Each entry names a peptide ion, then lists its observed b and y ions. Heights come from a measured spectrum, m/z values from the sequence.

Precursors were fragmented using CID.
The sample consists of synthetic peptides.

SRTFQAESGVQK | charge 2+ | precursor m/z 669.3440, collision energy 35
{244.140, 0.053} [b(2)]
{275.171, 0.098} [y(2)]
{324.172, 0.006} [y(6) 2+]
{345.188, 0.035} [b(3)]
{346.180, 0.003} [b(6) 2+]
{374.240, 0.033} [y(3)]
{410.701, 0.014} [b(7) 2+]
{423.719, 0.009} [y(8) 2+]
{431.261, 0.092} [y(4)]
{454.217, 0.013} [b(8) 2+]
{482.728, 0.040} [b(9) 2+]
{492.257, 0.059} [b(4)]
{497.254, 0.007} [y(9) 2+]
{518.293, 0.524} [y(5)]
{532.262, 0.041} [b(10) 2+]
{596.291, 0.024} [b(11) 2+]
{620.315, 0.222} [b(5)]
{625.828, 0.012} [y(11) 2+]
{647.336, 0.174} [y(6)]
{691.352, 0.145} [b(6)]
{718.373, 0.141} [y(7)]
{820.395, 0.740} [b(7)]
{846.432, 0.044} [y(8)]
{907.427, 0.179} [b(8)]
{964.448, 0.351} [b(9)]
{993.500, 0.058} [y(9)]
{1063.517, 1.000} [b(10)]
{1094.548, 0.119} [y(10)]
{1191.575, 0.573} [b(11)]

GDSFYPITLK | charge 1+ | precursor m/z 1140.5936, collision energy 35
{361.245, 0.083} [y(3)]
{407.156, 0.050} [b(4)]
{474.329, 0.015} [y(4)]
{570.219, 0.053} [b(5)]
{571.381, 1.000} [y(5)]
{667.272, 0.014} [b(6)]
{734.445, 0.202} [y(6)]
{780.356, 0.052} [b(7)]
{881.404, 0.130} [b(8)]
{881.513, 0.130} [y(7)]
{968.545, 0.993} [y(8)]
{994.488, 0.126} [b(9)]
{1083.572, 0.004} [y(9)]

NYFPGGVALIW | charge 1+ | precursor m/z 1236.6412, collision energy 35
{425.182, 0.009} [b(3)]
{431.265, 0.001} [y(3)]
{502.302, 0.002} [y(4)]
{522.235, 0.003} [b(4)]
{579.256, 0.001} [b(5)]
{601.371, 0.006} [y(5)]
{636.278, 0.005} [b(6)]
{658.392, 0.006} [y(6)]
{715.414, 0.002} [y(7)]
{735.346, 0.054} [b(7)]
{806.383, 0.040} [b(8)]
{812.466, 0.431} [y(8)]
{919.467, 0.230} [b(9)]
{959.535, 0.153} [y(9)]
{1032.551, 1.000} [b(10)]
{1122.598, 0.014} [y(10)]

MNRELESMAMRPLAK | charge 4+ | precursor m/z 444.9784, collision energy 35
{147.113, 0.016} [y(1)]
{166.121, 0.003} [y(3) 2+]
{195.467, 0.001} [y(5) 3+]
{218.150, 0.008} [y(2)]
{239.148, 0.002} [y(6) 3+]
{246.091, 0.025} [b(2)]
{266.121, 0.032} [b(4) 2+]
{292.698, 0.021} [y(5) 2+]
{306.507, 0.026} [y(8) 3+]
{322.663, 0.139} [b(5) 2+]
{331.234, 0.008} [y(3)]
{335.518, 0.072} [y(9) 3+]
{358.218, 0.098} [y(6) 2+]
{378.532, 0.085} [y(10) 3+]
{387.184, 0.180} [b(6) 2+]
{393.736, 0.351} [y(7) 2+]
{402.192, 0.031} [b(3)]
{416.226, 0.066} [y(11) 3+]
{428.287, 0.218} [y(4)]
{430.700, 0.081} [b(7) 2+]
{450.542, 0.007} [b(11) 3+]
{459.241, 0.165} [y(12) 3+]
{459.257, 0.165} [y(8) 2+]
{482.893, 0.010} [b(12) 3+]
{496.220, 0.030} [b(8) 2+]
{502.773, 1.000} [y(9) 2+]
{511.274, 0.211} [y(13) 3+]
{520.588, 0.009} [b(13) 3+]
{531.234, 0.079} [b(4)]
{544.267, 0.521} [b(14) 3+]
{567.294, 0.650} [y(10) 2+]
{584.388, 0.009} [y(5)]
{597.259, 0.008} [b(10) 2+]
{623.836, 0.077} [y(11) 2+]
{644.318, 0.077} [b(5)]
{675.310, 0.007} [b(11) 2+]
{688.357, 0.010} [y(12) 2+]
{715.428, 0.011} [y(6)]
{773.361, 0.041} [b(6)]
{780.378, 0.022} [b(13) 2+]
{786.465, 0.015} [y(7)]
{860.393, 0.014} [b(7)]
{917.506, 0.002} [y(8)]
{991.434, 0.001} [b(8)]
{1062.471, 0.001} [b(9)]

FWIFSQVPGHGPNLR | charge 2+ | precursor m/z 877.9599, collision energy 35
{288.203, 0.005} [y(2)]
{334.155, 0.061} [b(2)]
{402.246, 0.006} [y(3)]
{424.230, 0.005} [y(8) 2+]
{447.239, 0.042} [b(3)]
{473.764, 0.006} [y(9) 2+]
{499.299, 0.048} [y(4)]
{537.794, 0.008} [y(10) 2+]
{556.320, 0.164} [y(5)]
{581.310, 0.020} [y(11) 2+]
{594.307, 0.019} [b(4)]
{600.303, 0.005} [b(10) 2+]
{654.844, 0.046} [y(12) 2+]
{677.341, 0.010} [b(12) 2+]
{681.340, 0.014} [b(5)]
{693.379, 0.043} [y(6)]
{711.386, 0.100} [y(13) 2+]
{734.362, 0.012} [b(13) 2+]
{750.401, 0.044} [y(7)]
{790.904, 0.009} [b(14) 2+]
{804.426, 0.036} [y(14) 2+]
{809.398, 0.054} [b(6)]
{847.453, 1.000} [y(8)]
{908.466, 0.169} [b(7)]
{946.522, 0.150} [y(9)]
{1005.519, 0.009} [b(8)]
{1062.541, 0.014} [b(9)]
{1074.580, 0.060} [y(10)]
{1161.612, 0.106} [y(11)]
{1199.600, 0.094} [b(10)]
{1256.621, 0.030} [b(11)]
{1308.681, 0.067} [y(12)]
{1353.674, 0.002} [b(12)]
{1421.765, 0.018} [y(13)]
{1467.717, 0.004} [b(13)]
{1580.801, 0.022} [b(14)]
{1607.844, 0.001} [y(14)]

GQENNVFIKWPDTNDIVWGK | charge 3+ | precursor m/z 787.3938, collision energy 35
{245.145, 0.004} [y(4) 2+]
{315.130, 0.051} [b(3)]
{359.200, 0.004} [y(6) 2+]
{390.214, 0.096} [y(3)]
{416.222, 0.006} [y(7) 2+]
{429.173, 0.027} [b(4)]
{466.745, 0.008} [y(8) 2+]
{489.282, 0.085} [y(4)]
{515.769, 0.007} [b(9) 2+]
{524.259, 0.007} [y(9) 2+]
{543.216, 0.040} [b(5)]
{572.785, 0.494} [y(10) 2+]
{602.366, 0.062} [y(5)]
{608.809, 0.240} [b(10) 2+]
{642.284, 0.169} [b(6)]
{657.336, 0.218} [b(11) 2+]
{665.825, 0.348} [y(11) 2+]
{717.393, 0.043} [y(6)]
{729.872, 0.919} [y(12) 2+]
{765.373, 0.047} [b(13) 2+]
{789.353, 0.001} [b(7)]
{822.394, 0.016} [b(14) 2+]
{831.436, 0.056} [y(7)]
{859.949, 1.000} [y(14) 2+]
{879.908, 0.032} [b(15) 2+]
{902.437, 0.192} [b(8)]
{909.483, 0.237} [y(15) 2+]
{932.484, 0.076} [y(8)]
{985.984, 0.094} [b(17) 2+]
{1030.532, 0.108} [b(9)]
{1047.510, 0.081} [y(9)]
{1107.534, 0.021} [b(19) 2+]
{1144.563, 0.661} [y(10)]
{1216.611, 0.166} [b(10)]
{1313.664, 0.005} [b(11)]
{1330.643, 0.065} [y(11)]
{1428.691, 0.005} [b(12)]
{1458.738, 0.004} [y(12)]
{1643.781, 0.001} [b(14)]
{1718.890, 0.001} [y(14)]

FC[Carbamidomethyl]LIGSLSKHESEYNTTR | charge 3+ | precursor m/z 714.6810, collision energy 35
{246.132, 0.017} [y(4) 2+]
{276.167, 0.009} [y(2)]
{308.106, 0.241} [b(2)]
{327.664, 0.012} [y(5) 2+]
{377.214, 0.007} [y(3)]
{392.185, 0.022} [y(6) 2+]
{421.190, 0.248} [b(3)]
{435.701, 0.015} [y(7) 2+]
{491.257, 0.048} [y(4)]
{500.223, 0.011} [y(8) 2+]
{534.274, 0.049} [b(4)]
{568.752, 0.060} [y(9) 2+]
{572.303, 0.042} [b(10) 2+]
{632.799, 0.051} [y(10) 2+]
{636.824, 0.230} [b(11) 2+]
{654.321, 0.117} [y(5)]
{676.315, 0.148} [y(11) 2+]
{678.328, 0.051} [b(6)]
{680.340, 0.047} [b(12) 2+]
{744.861, 0.048} [b(13) 2+]
{776.374, 0.086} [y(13) 2+]
{783.363, 0.037} [y(6)]
{791.412, 0.020} [b(7)]
{804.884, 0.841} [y(14) 2+]
{826.393, 0.031} [b(14) 2+]
{861.426, 0.599} [y(15) 2+]
{870.395, 0.232} [y(7)]
{878.444, 0.047} [b(8)]
{883.414, 0.020} [b(15) 2+]
{917.968, 1.000} [y(16) 2+]
{933.938, 0.008} [b(16) 2+]
{984.462, 0.019} [b(17) 2+]
{999.438, 0.098} [y(8)]
{1006.539, 0.015} [b(9)]
{1136.497, 0.075} [y(9)]
{1143.598, 0.009} [b(10)]
{1264.592, 0.005} [y(10)]
{1272.641, 0.002} [b(11)]
{1351.624, 0.002} [y(11)]

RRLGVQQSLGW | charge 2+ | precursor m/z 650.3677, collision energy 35
{205.097, 0.352} [y(1)]
{262.119, 0.472} [y(2)]
{313.210, 0.135} [b(2)]
{355.725, 0.082} [b(6) 2+]
{375.203, 0.143} [y(3)]
{419.754, 0.307} [b(7) 2+]
{426.294, 0.105} [b(3)]
{462.235, 0.074} [y(4)]
{463.270, 0.664} [b(8) 2+]
{483.315, 0.062} [b(4)]
{519.812, 0.648} [b(9) 2+]
{548.323, 1.000} [b(10) 2+]
{572.317, 0.110} [y(10) 2+]
{582.383, 0.220} [b(5)]
{590.293, 0.200} [y(5)]
{710.442, 0.140} [b(6)]
{718.352, 0.053} [y(6)]
{817.420, 0.060} [y(7)]
{838.501, 0.048} [b(7)]
{874.442, 0.085} [y(8)]
{925.533, 0.025} [b(8)]
{987.526, 0.074} [y(9)]
{1095.638, 0.124} [b(10)]
{1143.627, 0.170} [y(10)]

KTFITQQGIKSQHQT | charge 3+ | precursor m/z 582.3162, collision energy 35
{189.113, 0.005} [b(3) 2+]
{193.095, 0.004} [y(3) 2+]
{230.150, 0.061} [b(2)]
{248.124, 0.036} [y(2)]
{257.124, 0.013} [y(4) 2+]
{296.179, 0.007} [b(5) 2+]
{300.640, 0.009} [y(5) 2+]
{360.208, 0.016} [b(6) 2+]
{364.688, 0.016} [y(6) 2+]
{377.218, 0.016} [b(3)]
{385.183, 0.036} [y(3)]
{421.230, 0.032} [y(7) 2+]
{424.237, 0.039} [b(7) 2+]
{490.302, 0.041} [b(4)]
{509.290, 0.097} [b(9) 2+]
{513.770, 0.173} [y(9) 2+]
{573.338, 0.815} [b(10) 2+]
{591.350, 0.016} [b(5)]
{600.274, 0.042} [y(5)]
{616.854, 0.020} [b(11) 2+]
{628.323, 0.092} [y(11) 2+]
{719.409, 0.036} [b(6)]
{728.369, 0.071} [y(6)]
{749.412, 0.617} [b(13) 2+]
{758.399, 0.345} [y(13) 2+]
{808.923, 1.000} [y(14) 2+]
{813.442, 0.106} [b(14) 2+]
{841.453, 0.014} [y(7)]
{847.467, 0.019} [b(7)]
{898.474, 0.047} [y(8)]
{904.489, 0.020} [b(8)]
{1017.573, 0.030} [b(9)]
{1026.533, 0.012} [y(9)]
{1145.668, 0.002} [b(10)]
{1154.591, 0.002} [y(10)]
{1232.700, 0.002} [b(11)]
{1255.639, 0.004} [y(11)]
{1368.723, 0.001} [y(12)]

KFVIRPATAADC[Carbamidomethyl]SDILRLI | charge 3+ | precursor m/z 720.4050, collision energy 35
{201.147, 0.001} [y(3) 2+]
{245.186, 0.019} [y(2)]
{276.171, 0.025} [b(2)]
{314.231, 0.003} [y(5) 2+]
{371.242, 0.008} [b(6) 2+]
{375.239, 0.018} [b(3)]
{401.287, 0.063} [y(3)]
{415.261, 0.004} [y(7) 2+]
{457.285, 0.017} [b(8) 2+]
{488.323, 0.027} [b(4)]
{495.276, 0.018} [y(8) 2+]
{514.371, 0.091} [y(4)]
{528.322, 0.050} [b(10) 2+]
{552.790, 0.033} [y(9) 2+]
{585.835, 0.080} [b(11) 2+]
{588.308, 0.049} [y(10) 2+]
{627.455, 0.148} [y(5)]
{644.424, 0.056} [b(5)]
{665.850, 0.079} [b(12) 2+]
{674.350, 0.063} [y(12) 2+]
{709.366, 0.070} [b(13) 2+]
{741.477, 0.019} [b(6)]
{742.482, 0.083} [y(6)]
{758.395, 0.051} [y(14) 2+]
{766.880, 0.089} [b(14) 2+]
{812.514, 0.027} [b(7)]
{823.422, 0.123} [b(15) 2+]
{829.514, 0.158} [y(7)]
{836.446, 0.059} [y(15) 2+]
{879.964, 0.063} [b(16) 2+]
{892.988, 0.126} [y(16) 2+]
{913.562, 0.024} [b(8)]
{942.522, 0.427} [y(17) 2+]
{958.015, 0.092} [b(17) 2+]
{984.599, 0.032} [b(9)]
{989.545, 0.105} [y(8)]
{1014.557, 0.100} [b(18) 2+]
{1016.056, 1.000} [y(18) 2+]
{1055.636, 0.032} [b(10)]
{1104.572, 0.043} [y(9)]
{1170.663, 0.015} [b(11)]
{1175.609, 0.025} [y(10)]
{1246.646, 0.003} [y(11)]
{1330.694, 0.002} [b(12)]
{1347.694, 0.003} [y(12)]
{1515.784, 0.009} [y(14)]
{1671.885, 0.001} [y(15)]

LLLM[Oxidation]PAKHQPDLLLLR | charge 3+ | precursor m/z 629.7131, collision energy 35
{201.147, 0.011} [y(3) 2+]
{227.175, 0.101} [b(2)]
{257.689, 0.007} [y(4) 2+]
{288.203, 0.019} [y(2)]
{314.231, 0.015} [y(5) 2+]
{340.259, 0.082} [b(3)]
{392.243, 0.009} [b(7) 2+]
{401.287, 0.052} [y(3)]
{420.271, 0.069} [y(7) 2+]
{460.773, 0.014} [b(8) 2+]
{484.300, 0.035} [y(8) 2+]
{487.295, 0.148} [b(4)]
{514.371, 0.604} [y(4)]
{524.802, 0.422} [b(9) 2+]
{552.830, 0.136} [y(9) 2+]
{573.329, 0.085} [b(10) 2+]
{584.348, 0.056} [b(5)]
{616.877, 0.199} [y(10) 2+]
{652.396, 0.029} [y(11) 2+]
{655.385, 0.015} [b(6)]
{687.384, 0.020} [b(12) 2+]
{700.922, 1.000} [y(12) 2+]
{742.482, 0.264} [y(6)]
{774.440, 0.357} [y(13) 2+]
{800.468, 0.029} [b(14) 2+]
{830.982, 0.307} [y(14) 2+]
{839.535, 0.544} [y(7)]
{887.524, 0.073} [y(15) 2+]
{920.539, 0.019} [b(8)]
{967.594, 0.035} [y(8)]
{1048.597, 0.029} [b(9)]
{1104.652, 0.043} [y(9)]
{1145.650, 0.007} [b(10)]
{1260.677, 0.001} [b(11)]
{1373.761, 0.002} [b(12)]
{1400.837, 0.001} [y(12)]
{1486.845, 0.001} [b(13)]